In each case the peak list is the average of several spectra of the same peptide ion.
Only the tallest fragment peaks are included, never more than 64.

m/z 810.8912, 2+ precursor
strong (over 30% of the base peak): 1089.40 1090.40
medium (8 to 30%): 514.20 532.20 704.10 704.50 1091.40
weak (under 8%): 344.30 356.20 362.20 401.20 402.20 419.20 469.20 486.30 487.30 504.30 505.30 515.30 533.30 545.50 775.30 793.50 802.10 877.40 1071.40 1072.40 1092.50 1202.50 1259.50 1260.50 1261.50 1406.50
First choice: TLFGIPDQEEETNK
Confidence: 0.90
Modifications: none
Formula: C70H109N17O27
Calculated mass: 1619.7679 Da
Peak labels: 401.20 = b4-H2O | 402.20 = b4-H2O iso1 | 419.20 = b4 | 504.30 = a5 | 514.20 = b5-H2O | 515.30 = b5-H2O iso1 | 532.20 = b5 | 533.30 = b5 iso1 | 545.50 = y9++ | 704.10 = y12++ | 1071.40 = y9-H2O | 1089.40 = y9 | 1090.40 = y9 iso1

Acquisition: The specimen is from Escherichia coli. Peptide fragmentation: CID. Fragment m/z values are accurate only to about 0.5.